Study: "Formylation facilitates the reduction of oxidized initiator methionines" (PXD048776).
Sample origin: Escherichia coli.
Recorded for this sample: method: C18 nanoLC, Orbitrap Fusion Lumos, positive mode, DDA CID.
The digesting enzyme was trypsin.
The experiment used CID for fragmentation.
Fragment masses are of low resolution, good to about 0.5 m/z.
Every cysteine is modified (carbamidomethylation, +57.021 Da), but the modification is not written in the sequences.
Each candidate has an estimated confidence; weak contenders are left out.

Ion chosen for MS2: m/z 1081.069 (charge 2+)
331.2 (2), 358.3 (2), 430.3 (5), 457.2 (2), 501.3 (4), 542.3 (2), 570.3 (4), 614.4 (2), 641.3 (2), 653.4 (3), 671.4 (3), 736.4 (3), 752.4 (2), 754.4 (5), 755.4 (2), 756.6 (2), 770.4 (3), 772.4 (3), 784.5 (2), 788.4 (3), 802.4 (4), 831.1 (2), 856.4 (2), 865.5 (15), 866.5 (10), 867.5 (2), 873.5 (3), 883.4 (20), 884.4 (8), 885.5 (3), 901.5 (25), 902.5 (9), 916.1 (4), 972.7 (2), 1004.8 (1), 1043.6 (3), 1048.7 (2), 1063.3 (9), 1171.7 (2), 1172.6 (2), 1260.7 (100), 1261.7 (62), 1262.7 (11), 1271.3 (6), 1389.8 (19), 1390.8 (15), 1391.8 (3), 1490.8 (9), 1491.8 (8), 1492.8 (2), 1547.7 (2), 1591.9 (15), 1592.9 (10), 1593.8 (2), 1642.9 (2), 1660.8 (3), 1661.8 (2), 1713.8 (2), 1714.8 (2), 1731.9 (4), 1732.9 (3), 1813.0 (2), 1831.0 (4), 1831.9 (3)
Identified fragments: y3 +LKA at 331.2 | y4 +V at 430.3 | y5 +A at 501.3 | y6 +L at 614.4 | y8 +AA at 756.6 | y12 at 1260.7 | y13 +E at 1389.8 | y14 +T at 1490.8 | y15 +T at 1591.9 | b5 at 570.3 | b6 +T at 671.4 | b7 +T at 772.4 | b8 +E at 901.5 | b14 at 1547.7 | b15 +L at 1660.8 | b16 +A at 1731.9 | b17 +V at 1831.0 | b6-H2O at 653.4 | b7-H2O at 754.4 | b8-H2O at 883.4 | b16-H2O at 1713.8 | a8 at 873.5 | b7-H2O iso1 at 755.4 | b8 iso1 at 902.5 | y12 iso1 at 1261.7 | y13 iso1 at 1390.8 | y14 iso1 at 1491.8 | y15 iso1 at 1592.9 | b15 iso1 at 1661.8 | b16 iso1 at 1732.9 | b17 iso1 at 1831.9
Match: LVDEITTEPDYEAALAVLKA
Estimated confidence: 99%
Competing matches: n/a
Modifications: none; Molecular formula: C97H157N21O34; Calculated monoisotopic mass: 2160.1202 Da; Bonds covered: 9 of 19; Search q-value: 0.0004; Protein's organism: Escherichia coli; Precursor neutral mass: 2160.123 Da; Cleavage: one end was not made by the enzyme; Order taken from the database: L1-I5, P9-E12, L18-A20